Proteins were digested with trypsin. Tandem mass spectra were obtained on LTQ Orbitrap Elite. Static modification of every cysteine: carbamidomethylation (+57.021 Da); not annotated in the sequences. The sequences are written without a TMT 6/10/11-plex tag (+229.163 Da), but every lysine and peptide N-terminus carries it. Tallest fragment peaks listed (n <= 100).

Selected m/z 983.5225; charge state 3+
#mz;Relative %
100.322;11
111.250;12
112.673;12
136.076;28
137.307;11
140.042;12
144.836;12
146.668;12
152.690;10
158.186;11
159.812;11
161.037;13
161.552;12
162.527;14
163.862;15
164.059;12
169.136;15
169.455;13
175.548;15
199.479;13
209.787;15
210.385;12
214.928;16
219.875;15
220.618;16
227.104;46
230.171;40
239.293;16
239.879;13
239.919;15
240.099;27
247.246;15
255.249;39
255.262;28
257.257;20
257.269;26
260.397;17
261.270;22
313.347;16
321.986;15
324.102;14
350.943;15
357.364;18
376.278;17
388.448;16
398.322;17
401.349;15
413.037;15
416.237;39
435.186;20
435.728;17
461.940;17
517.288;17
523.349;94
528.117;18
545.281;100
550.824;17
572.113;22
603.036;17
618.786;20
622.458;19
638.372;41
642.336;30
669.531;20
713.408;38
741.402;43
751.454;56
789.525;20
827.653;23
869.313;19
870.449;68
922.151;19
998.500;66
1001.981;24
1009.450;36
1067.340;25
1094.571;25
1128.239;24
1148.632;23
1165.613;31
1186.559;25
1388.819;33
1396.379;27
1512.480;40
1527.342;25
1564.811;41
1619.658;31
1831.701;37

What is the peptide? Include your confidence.
ADEPVEQVYGQDPEIANLLDFK
Posterior probability: 0.90

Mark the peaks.
376.278	y1
523.349	y2
638.372	y3
751.454	y4
1388.819	y10
416.237	b2
545.281	b3
642.336	b4
741.402	b5
870.449	b6
998.500	b7
517.288	a3
713.408	a5
136.076	Imm-Y
230.171	tag ion

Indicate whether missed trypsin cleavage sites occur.
There are none.